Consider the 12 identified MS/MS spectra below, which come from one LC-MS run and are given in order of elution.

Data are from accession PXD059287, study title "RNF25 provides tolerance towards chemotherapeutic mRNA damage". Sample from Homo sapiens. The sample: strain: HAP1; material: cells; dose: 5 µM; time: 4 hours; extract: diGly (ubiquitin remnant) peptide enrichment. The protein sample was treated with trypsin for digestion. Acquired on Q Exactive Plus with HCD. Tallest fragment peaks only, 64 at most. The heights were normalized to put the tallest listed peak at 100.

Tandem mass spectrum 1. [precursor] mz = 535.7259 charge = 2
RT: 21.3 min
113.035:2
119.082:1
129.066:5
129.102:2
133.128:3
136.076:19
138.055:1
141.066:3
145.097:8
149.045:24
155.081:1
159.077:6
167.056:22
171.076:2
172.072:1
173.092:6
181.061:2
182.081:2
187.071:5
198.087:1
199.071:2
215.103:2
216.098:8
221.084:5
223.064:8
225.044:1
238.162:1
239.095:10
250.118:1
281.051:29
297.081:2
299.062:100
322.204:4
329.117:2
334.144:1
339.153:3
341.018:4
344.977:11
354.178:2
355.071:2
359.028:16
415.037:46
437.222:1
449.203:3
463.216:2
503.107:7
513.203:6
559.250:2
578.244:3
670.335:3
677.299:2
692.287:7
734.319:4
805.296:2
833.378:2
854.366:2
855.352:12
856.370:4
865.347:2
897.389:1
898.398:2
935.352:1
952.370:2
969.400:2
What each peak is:
182.08: y1 +Y
329.12: y2 +M(ox)
513.20: y4 +PS
187.07: b2 +GE
449.20: y4-CH4SO
159.08: a2
136.08: imm. Y
Likeliest peptide: GEEK(gg)PSM(ox)Y 90%

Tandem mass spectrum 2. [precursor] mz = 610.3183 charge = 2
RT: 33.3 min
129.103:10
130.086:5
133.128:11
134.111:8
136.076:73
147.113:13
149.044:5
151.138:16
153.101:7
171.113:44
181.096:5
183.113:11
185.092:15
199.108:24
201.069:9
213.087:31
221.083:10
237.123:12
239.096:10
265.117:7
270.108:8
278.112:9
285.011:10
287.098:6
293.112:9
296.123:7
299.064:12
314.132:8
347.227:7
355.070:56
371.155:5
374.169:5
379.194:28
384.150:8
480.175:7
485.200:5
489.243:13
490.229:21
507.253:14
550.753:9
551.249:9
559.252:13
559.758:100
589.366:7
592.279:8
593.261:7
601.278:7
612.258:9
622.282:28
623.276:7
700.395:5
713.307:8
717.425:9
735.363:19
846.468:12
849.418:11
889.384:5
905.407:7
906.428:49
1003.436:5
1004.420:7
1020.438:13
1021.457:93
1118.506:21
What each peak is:
147.11: y1 +K
347.23: y3 +SL
589.37: y4 +K(gg)
717.43: y5 +Q
846.47: y6 +E
374.17: b3 +(pyro)-QVY
129.10: y1-H2O
130.09: y1-NH3
700.40: y5-NH3
485.20: b4-H2O
183.11: a2
136.08: imm. Y
Likeliest peptide: (pyro)-QVYEQK(gg)SLK 90%

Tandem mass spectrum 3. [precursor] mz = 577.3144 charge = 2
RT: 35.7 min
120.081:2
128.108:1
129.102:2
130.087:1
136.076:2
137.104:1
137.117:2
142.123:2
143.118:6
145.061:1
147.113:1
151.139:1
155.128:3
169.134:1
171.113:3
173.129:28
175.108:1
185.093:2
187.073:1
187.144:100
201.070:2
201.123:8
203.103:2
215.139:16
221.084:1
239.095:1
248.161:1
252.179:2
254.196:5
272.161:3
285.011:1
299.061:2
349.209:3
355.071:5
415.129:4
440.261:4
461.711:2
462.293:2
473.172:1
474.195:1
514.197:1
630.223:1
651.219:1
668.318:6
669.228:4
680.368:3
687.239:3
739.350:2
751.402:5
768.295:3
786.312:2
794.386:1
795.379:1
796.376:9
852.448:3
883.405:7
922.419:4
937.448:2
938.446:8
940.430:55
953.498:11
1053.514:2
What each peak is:
147.11: y1 +K
248.16: y2 +T
349.21: y3 +T
462.29: y4 +I
680.37: y6 +SM
751.40: y7 +A
852.45: y8 +T
953.50: y9 +T
201.12: b2 +TV
129.10: y1-H2O
130.09: y1-NH3
173.13: a2
Likeliest peptide: TVTTASMITTK 99%

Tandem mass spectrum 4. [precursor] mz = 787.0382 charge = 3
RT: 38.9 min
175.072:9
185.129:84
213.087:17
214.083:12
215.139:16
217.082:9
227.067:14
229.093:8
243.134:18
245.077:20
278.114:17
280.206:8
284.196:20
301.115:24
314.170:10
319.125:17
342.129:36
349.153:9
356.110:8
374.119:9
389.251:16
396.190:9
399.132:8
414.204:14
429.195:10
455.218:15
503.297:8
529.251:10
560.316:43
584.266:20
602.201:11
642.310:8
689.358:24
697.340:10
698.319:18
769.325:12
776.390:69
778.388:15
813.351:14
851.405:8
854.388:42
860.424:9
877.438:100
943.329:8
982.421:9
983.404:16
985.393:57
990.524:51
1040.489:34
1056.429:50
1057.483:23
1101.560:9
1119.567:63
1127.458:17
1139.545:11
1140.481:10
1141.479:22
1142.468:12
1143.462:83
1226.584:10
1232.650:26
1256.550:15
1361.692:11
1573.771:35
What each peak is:
389.25: y2 +K(gg)K
503.30: y3 +N
560.32: y4 +G
689.36: y5 +E
776.39: y6 +S
877.44: y7 +T
990.52: y8 +I
1119.57: y9 +E
1232.65: y10 +I
1361.69: y11 +E
1573.77: y13 +PD
185.13: b2 +AI
314.17: b3 +E
429.20: b4 +D
1127.46: b11
1101.56: y9-H2O
778.39: y13-H2O(2+)
213.09: internal PD
215.14: internal IT
217.08: internal SE
227.07: internal ED-H2O
229.09: internal GGN
243.13: internal IE
245.08: internal ED
301.12: internal EGN
342.13: internal PDE
356.11: internal EDE-H2O
374.12: internal EDE
697.34: internal PDEIEI
Likeliest peptide: AIEDEGGNPDEIEITSEGNK(gg)K 99%

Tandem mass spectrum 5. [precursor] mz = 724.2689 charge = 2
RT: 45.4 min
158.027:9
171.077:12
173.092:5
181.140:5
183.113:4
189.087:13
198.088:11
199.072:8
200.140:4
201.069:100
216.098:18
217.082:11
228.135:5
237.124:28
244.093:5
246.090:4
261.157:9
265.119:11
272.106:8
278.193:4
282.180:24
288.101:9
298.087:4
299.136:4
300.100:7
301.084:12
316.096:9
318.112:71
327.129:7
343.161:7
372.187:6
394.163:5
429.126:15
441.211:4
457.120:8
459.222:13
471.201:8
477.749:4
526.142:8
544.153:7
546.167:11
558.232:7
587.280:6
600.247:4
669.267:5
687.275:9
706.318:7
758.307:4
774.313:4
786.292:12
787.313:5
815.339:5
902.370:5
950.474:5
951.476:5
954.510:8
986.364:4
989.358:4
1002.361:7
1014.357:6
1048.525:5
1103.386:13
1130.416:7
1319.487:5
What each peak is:
318.11: y2 +C[+125.0477]A
546.17: y3 +C[+125.0477]
1103.39: y6 +K[+114.0429]C[+125.0477]S
1319.49: y8 +SE
216.10: b3 +GAS
587.28: b5 +EK[+114.0429]
815.34: b6 +C[+125.0477]
902.37: b7 +S
1130.42: b8 +C[+125.0477]
300.10: y2-H2O
198.09: b3-H2O
327.13: b4-H2O
441.21: internal SEK[+114.0429]-H2O
459.22: internal SEK[+114.0429]
526.14: internal C[+125.0477]SC[+125.0477]-H2O
544.15: internal C[+125.0477]SC[+125.0477]
558.23: internal K[+114.0429]C[+125.0477]S
600.25: internal EK[+114.0429]C[+125.0477]
687.28: internal SEK[+114.0429]C[+125.0477]
786.29: internal K[+114.0429]C[+125.0477]SC[+125.0477]
Likeliest peptide: GASEK[+114.0429]C[+125.0477]SC[+125.0477]C[+125.0477]A 90%

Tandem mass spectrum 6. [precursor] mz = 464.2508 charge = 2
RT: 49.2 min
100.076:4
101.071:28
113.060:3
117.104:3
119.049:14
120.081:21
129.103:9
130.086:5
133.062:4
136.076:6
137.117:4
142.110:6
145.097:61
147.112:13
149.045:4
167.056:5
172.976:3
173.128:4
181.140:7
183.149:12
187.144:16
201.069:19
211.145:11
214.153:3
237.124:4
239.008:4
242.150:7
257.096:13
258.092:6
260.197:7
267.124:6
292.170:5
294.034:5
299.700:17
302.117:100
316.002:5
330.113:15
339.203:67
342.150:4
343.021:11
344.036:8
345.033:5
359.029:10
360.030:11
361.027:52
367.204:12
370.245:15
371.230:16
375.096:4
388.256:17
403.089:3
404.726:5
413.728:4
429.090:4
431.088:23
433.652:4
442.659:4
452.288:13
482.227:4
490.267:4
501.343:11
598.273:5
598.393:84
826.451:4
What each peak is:
147.11: y1 +K
260.20: y2 +I
388.26: y3 +Q
501.34: y4 +I
598.39: y5 +P
299.70: y5(2+)
826.45: y6 +C[+125.0477]
413.73: y6(2+)
330.11: b2 +TC[+125.0477]
129.10: y1-H2O
130.09: y1-NH3
370.25: y3-H2O
371.23: y3-NH3
302.12: a2
339.20: internal PIQ
452.29: internal PIQI
101.07: imm. Q
Likeliest peptide: TC[+125.0477]PIQIK 90%

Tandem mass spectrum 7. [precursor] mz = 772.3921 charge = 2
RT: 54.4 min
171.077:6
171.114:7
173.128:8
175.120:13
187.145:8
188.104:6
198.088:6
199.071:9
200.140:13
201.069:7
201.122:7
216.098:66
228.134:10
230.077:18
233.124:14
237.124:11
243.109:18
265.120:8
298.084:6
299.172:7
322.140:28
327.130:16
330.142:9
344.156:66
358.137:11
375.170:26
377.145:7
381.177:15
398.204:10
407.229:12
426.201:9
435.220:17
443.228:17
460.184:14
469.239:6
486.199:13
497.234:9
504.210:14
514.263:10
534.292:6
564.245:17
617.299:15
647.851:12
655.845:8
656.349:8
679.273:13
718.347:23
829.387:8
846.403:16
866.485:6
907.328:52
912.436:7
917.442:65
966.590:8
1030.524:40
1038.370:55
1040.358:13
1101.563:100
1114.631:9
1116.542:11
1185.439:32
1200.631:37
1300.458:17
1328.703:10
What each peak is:
375.17: y2 +C[+125.0477]K
504.21: y3 +E
617.30: y4 +L
718.35: y5 +T
846.40: y6 +Q
917.44: y7 +A
1030.52: y8 +I
1101.56: y9 +A
1200.63: y10 +V
216.10: b2 +TN
344.16: b3 +Q
443.23: b4 +V
514.26: b5 +A
486.20: y3-H2O
655.85: y11-H2O(2+)
198.09: b2-H2O
199.07: b2-NH3
327.13: b3-NH3
426.20: b4-NH3
497.23: b5-NH3
188.10: a2
171.11: internal VA
200.14: internal QV-CO
228.13: internal QV
243.11: internal NQ
299.17: internal QVA
656.35: y11-H2O(2+) 13C
Likeliest peptide: TNQVAIAQTLEC[+125.0477]K 90%

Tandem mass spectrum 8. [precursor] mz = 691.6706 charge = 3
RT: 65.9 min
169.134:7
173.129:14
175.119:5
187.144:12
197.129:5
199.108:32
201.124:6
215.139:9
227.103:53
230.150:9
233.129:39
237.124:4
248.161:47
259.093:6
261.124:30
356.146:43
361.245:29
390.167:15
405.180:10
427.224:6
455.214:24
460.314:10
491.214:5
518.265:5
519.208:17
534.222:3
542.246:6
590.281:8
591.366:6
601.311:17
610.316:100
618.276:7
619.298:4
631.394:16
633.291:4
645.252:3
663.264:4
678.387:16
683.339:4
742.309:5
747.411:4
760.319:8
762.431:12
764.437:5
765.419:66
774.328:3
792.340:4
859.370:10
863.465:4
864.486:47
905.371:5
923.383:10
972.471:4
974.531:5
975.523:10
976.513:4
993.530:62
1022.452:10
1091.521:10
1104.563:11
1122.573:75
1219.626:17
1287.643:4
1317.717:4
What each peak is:
175.12: y1 +R
863.47: y7
1091.52: y8 +C[+125.0477]
1287.64: y10 +PV
201.12: b2 +TV
173.13: a2
Likeliest peptide: TVDSQGPTPVC[+125.0477]TPTFLER 90%

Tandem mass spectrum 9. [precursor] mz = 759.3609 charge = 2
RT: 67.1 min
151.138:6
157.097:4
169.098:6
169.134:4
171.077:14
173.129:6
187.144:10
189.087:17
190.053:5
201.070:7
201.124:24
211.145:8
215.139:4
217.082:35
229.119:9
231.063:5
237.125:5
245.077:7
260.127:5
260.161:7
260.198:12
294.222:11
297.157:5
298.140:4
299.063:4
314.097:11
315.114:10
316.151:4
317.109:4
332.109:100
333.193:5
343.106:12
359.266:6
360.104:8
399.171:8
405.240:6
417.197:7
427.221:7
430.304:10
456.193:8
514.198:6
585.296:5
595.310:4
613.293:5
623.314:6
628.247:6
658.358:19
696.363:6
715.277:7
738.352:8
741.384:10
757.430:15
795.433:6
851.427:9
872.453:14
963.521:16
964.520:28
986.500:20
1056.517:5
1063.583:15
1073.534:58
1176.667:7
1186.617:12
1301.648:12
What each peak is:
260.20: y2 +LK
359.27: y3 +V
430.30: y4 +A
658.36: y5 +C[+125.0477]
757.43: y6 +V
872.45: y7 +D
986.50: y8 +N
1073.53: y9 +S
1186.62: y10 +L
1301.65: y11 +D
217.08: b2 +TD
332.11: b3 +D
585.30: y10-NH3(2+)
314.10: b3-H2O
189.09: a2
173.13: internal LS-CO
201.12: internal LS
229.12: internal DL
231.06: internal DD
298.14: internal DLS-H2O
316.15: internal DLS
317.11: internal SND
399.17: internal VC[+125.0477]A
514.20: internal DVC[+125.0477]A
Likeliest peptide: TDDLSNDVC[+125.0477]AVLK 90%

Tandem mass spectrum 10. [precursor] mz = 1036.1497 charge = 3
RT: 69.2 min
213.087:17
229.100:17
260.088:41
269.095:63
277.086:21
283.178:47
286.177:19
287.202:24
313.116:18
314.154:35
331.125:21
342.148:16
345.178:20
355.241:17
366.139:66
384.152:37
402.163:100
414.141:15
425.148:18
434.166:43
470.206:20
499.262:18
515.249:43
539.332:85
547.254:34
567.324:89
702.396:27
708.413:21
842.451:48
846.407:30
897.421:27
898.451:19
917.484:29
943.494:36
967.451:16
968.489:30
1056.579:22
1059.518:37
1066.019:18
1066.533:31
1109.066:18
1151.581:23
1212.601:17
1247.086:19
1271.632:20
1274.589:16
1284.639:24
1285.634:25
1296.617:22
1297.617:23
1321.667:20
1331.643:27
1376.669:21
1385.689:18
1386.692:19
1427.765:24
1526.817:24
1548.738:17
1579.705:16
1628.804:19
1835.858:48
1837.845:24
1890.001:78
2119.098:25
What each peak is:
539.33: y5
702.40: y6 +Y
917.48: y8 +SQ
1151.58: y10 +SF
1835.86: y15
1059.52: y18(2+) +PGK
1247.09: y21(2+) +EM[+15.9949]V
1296.62: y22(2+) +V
260.09: b3 +SGD
331.13: b4 +A
402.16: b5 +A
515.25: b6 +I
1271.63: b13
313.12: b4-H2O
384.15: b5-H2O
283.18: internal PGK
Likeliest peptide: SGDAAIVEM[+15.9949]VPGKPMC[+125.0477]VESFSQYPPLGR 90%

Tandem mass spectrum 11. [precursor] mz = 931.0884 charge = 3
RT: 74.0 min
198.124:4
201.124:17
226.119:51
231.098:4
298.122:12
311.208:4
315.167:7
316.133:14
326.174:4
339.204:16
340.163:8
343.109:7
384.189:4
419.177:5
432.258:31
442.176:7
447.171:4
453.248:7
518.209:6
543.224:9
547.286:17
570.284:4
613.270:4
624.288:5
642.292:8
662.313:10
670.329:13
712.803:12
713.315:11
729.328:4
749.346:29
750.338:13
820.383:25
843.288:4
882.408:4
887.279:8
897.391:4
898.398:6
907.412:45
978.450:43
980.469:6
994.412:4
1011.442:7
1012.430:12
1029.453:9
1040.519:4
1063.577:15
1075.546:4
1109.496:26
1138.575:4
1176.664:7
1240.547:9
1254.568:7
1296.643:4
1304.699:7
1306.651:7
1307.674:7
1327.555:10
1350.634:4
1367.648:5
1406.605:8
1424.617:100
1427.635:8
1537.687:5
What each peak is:
432.26: y4
547.29: y5 +D
662.31: y6 +D
749.35: y7 +S
820.38: y8 +A
907.41: y9 +S
978.45: y10 +A
1109.50: y11 +M
1240.55: y12 +M
1327.56: y13 +S
1424.62: y14 +P
712.80: y14(2+)
1537.69: y15 +I
201.12: b2 +TV
315.17: b3 +N
543.22: b4 +C[+125.0477]
642.29: b5 +V
729.33: b6 +S
1029.45: b8 +WN
1254.57: b10 +PQ
1367.65: b11 +I
1406.61: y14-H2O
624.29: b5-H2O
897.39: b7-H2O
1011.44: b8-H2O
1012.43: b8-NH3
1350.63: b11-NH3
198.12: internal PQ-CO
226.12: internal PQ
298.12: internal PSM-H2O
316.13: internal PSM
339.20: internal PQI
340.16: internal NPQ
343.11: internal NC[+125.0477]
442.18: internal VNC[+125.0477]
453.25: internal NPQI
518.21: internal PSMMA
Likeliest peptide: TVNC[+125.0477]VSWNPQIPSMMASASDDGTVR 90%

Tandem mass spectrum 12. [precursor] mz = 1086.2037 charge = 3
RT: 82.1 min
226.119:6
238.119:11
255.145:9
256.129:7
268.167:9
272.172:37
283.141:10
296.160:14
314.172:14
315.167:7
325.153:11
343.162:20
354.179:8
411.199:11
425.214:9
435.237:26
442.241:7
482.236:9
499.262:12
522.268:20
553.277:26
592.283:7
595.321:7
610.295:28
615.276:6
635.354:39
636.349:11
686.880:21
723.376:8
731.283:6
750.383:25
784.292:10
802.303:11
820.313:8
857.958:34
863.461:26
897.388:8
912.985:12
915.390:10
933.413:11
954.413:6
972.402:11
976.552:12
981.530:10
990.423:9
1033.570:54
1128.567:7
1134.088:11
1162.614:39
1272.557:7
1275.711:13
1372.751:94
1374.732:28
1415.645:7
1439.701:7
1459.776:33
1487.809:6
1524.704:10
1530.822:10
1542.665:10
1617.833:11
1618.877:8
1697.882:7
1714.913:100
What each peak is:
272.17: y2 +PR
435.24: y3 +Y
522.27: y4 +S
635.35: y5 +L
750.38: y6 +D
863.46: y7 +L
976.55: y8 +L
1033.57: y9 +G
1162.61: y10 +E
1275.71: y11 +L
1372.75: y12 +P
686.88: y12(2+)
1459.78: y13 +S
1530.82: y14 +A
1617.83: y15 +S
1714.91: y16 +P
857.96: y16(2+)
1134.09: y23(2+)
820.31: b8
933.41: b9 +L
990.42: b10 +G
1272.56: b14
255.15: y2-NH3
1697.88: y16-NH3
912.99: y17-H2O(2+)
802.30: b8-H2O
915.39: b9-H2O
972.40: b10-H2O
226.12: internal QP
238.12: internal PSA-H2O
256.13: internal PSA
268.17: internal LGP
283.14: internal GPGA
343.16: internal PSAS
354.18: internal PGAGA
425.21: internal PGAGAA
Likeliest peptide: TTC[+125.0477]SSGSALGPGAGAAQPSASPLEGLLDLSYPR 90%